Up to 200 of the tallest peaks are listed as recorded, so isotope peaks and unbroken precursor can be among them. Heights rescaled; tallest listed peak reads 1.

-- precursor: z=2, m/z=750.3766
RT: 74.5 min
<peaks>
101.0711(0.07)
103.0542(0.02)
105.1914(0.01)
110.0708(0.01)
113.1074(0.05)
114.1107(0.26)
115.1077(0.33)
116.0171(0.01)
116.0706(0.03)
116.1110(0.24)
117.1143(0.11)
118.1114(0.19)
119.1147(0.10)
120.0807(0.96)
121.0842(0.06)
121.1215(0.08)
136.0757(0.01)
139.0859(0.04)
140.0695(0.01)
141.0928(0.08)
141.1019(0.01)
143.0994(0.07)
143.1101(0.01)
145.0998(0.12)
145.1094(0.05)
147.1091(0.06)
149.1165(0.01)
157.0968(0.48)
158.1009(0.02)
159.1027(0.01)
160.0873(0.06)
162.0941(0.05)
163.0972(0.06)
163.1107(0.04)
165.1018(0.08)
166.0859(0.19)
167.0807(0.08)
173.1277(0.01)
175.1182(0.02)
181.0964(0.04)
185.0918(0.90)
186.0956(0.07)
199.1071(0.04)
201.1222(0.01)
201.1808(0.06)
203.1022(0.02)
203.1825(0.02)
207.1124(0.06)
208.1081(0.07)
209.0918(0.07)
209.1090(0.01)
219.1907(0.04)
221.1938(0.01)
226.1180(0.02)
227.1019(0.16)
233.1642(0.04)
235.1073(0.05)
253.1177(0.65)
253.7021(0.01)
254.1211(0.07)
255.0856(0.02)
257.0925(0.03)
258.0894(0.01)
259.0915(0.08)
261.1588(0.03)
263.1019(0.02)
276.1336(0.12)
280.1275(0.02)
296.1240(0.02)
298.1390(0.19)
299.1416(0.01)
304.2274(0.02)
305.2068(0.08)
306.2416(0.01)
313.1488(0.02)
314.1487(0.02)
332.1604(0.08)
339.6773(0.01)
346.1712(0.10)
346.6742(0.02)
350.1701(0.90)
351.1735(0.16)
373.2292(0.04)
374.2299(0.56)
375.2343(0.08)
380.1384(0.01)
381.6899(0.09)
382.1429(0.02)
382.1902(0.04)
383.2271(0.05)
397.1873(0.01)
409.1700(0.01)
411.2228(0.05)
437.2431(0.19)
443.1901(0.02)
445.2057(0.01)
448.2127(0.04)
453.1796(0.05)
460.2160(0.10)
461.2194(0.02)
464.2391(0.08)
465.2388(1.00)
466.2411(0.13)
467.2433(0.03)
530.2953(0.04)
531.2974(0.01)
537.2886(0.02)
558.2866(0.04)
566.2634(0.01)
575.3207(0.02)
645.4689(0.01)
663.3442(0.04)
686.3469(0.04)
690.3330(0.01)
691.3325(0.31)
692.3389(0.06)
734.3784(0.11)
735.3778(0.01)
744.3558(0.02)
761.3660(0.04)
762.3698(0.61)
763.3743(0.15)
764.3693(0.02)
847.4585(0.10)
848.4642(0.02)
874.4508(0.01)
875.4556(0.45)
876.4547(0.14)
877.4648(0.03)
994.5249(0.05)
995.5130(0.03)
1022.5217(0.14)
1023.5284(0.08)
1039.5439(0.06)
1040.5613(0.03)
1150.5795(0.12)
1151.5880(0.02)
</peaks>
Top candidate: [iTRAQ8plex]-C[Carbamidomethyl]PEAIFQPSF
How sure: 0.50
Also possible: [iTRAQ8plex]-C[Carbamidomethyl]PEALFQPSF (0.50)
I/L variants: identical fragment masses.
Observed mass: 1498.739 Da
Peak assignments (first sequence): 166.0859 (y1), 253.1177 (y2), 350.1701 (y3), 465.2388 (b1), 691.3325 (b3), 762.3698 (b4), 875.4556 (b5), 1022.5217 (b6), 1150.5795 (b7), 235.1073 (y2-18), 332.1604 (y3-18), 460.2160 (y4-18), 744.3558 (b4-18), 437.2431 (a1), 663.3442 (a3), 734.3784 (a4), 847.4585 (a5), 994.5249 (a6), 157.0968 (PS-28 internal), 167.0807 (PS-18 internal), 185.0918 (PS internal), 199.1071 (PE-28 internal), 209.0918 (PE-18 internal), 226.1180 (QP internal), 227.1019 (PE internal), 233.1642 (IF-28 internal), 261.1588 (IF internal), 276.1336 (FQ internal), 280.1275 (PEA-18 internal), 298.1390 (PEA internal), 313.1488 (QPS internal), 411.2228 (PEAI internal), 558.2866 (PEAIF internal), 686.3469 (PEAIFQ internal), 101.0711 (imm. Q), 113.1074 (reporter), 114.1107 (reporter), 115.1077 (reporter), 116.1110 (reporter), 117.1143 (reporter), 118.1114 (reporter), 119.1147 (reporter), 121.1215 (reporter), 158.1009 (PS-28 internal+i), 186.0956 (PS internal+i), 254.1211 (y2+i), 299.1416 (PEA internal+i), 351.1735 (y3+i), 461.2194 (y4-18+i), 466.2411 (b1+i), 467.2433 (b1+2i), 692.3389 (b3+i), 735.3778 (a4+i), 763.3743 (b4+i), 848.4642 (a5+i), 876.4547 (b5+i), 877.4648 (b5+2i), 1023.5284 (b6+i), 1151.5880 (b7+i)

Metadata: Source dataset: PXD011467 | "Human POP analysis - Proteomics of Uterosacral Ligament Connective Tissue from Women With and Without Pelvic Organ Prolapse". The sample comes from Homo sapiens. Proteins were digested with trypsin. Instrument used: Q Exactive.